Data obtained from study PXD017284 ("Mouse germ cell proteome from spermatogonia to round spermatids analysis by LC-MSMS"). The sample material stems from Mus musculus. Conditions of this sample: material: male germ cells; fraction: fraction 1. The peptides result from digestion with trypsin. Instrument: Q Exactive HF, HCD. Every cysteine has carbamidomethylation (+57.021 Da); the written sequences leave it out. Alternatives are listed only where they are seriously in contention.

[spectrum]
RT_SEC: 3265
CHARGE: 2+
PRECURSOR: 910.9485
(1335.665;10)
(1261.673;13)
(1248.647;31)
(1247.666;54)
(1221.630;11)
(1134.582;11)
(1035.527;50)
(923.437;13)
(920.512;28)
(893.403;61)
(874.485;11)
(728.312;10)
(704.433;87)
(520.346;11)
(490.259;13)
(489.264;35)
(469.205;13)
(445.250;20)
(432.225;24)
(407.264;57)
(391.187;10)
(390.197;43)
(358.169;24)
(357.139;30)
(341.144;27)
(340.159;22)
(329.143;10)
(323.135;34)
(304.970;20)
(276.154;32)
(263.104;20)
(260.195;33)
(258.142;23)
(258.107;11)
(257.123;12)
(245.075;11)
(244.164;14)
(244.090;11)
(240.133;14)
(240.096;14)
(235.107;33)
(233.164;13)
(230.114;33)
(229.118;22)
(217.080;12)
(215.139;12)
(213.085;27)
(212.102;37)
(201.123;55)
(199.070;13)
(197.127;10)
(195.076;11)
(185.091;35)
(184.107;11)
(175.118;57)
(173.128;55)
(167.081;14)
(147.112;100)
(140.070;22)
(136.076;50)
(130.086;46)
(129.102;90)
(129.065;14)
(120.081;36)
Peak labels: y1 (147.112) | y2 (260.195) | y3 (407.264) | y4 (520.346) | y6 (704.433) | y8 (920.512) | y9 (1035.527) | y10 (1134.582) | y11 (1221.630) | y12 (1335.665) | b2 (230.114) | b3 (358.169) | y1-18 (129.102) | y1-17 (130.086) | b2-18 (212.102) | b2-17 (213.085) | b3-18 (340.159) | b3-17 (341.144) | b4-17 (469.205) | imm. F (120.081)
Call: QTQQNSVDSEPSIFIK (0.99)
Formula: C78H125N21O29
Calculated monoisotopic mass: 1819.8952 Da
Mass error: -7.0 ppm
Backbone bonds with an ion: 12 of 15
Protein match: Interactor of HORMAD1 protein 1 (Iho1, Q6PDM4)
Residues: 69-84
Species: Mus musculus